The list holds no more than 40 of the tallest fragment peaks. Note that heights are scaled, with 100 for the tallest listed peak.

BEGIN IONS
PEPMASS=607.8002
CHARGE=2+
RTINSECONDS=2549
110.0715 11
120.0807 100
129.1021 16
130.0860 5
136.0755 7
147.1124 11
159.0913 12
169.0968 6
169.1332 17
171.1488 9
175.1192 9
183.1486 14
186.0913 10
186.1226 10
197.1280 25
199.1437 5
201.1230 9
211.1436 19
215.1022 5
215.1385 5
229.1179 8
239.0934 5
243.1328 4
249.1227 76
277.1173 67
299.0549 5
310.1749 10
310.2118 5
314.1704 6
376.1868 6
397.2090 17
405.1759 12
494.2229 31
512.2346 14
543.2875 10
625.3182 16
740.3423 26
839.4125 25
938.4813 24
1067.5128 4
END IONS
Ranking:
1) FEVVDIDSYK - confident, 99%
Molecular formula: C56H83N11O19; Monoisotopic mass: 1213.5867 Da; Error: -0.7 ppm; Share of listed intensity explained: 73%; Bond coverage: 9 of 9; Precursor neutral mass: 1213.586 Da
Peak labels:
147.1124,y1
310.1749,y2
397.2090,y3
512.2346,y4
625.3182,y5
740.3423,y6
839.4125,y7
938.4813,y8
1067.5128,y9
277.1173,b2
376.1868,b3
129.1021,y1-H2O
130.0860,y1-NH3
494.2229,y4-H2O
249.1227,a2
171.1488,internal VV-CO
199.1437,internal VV
201.1230,internal EV-CO
215.1022,internal VD
229.1179,internal EV
314.1704,internal VVD
120.0807,Imm-F
136.0755,Imm-Y

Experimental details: Digestion of the proteins employed trypsin. MS2 spectra: HCD, acquired on Q Exactive.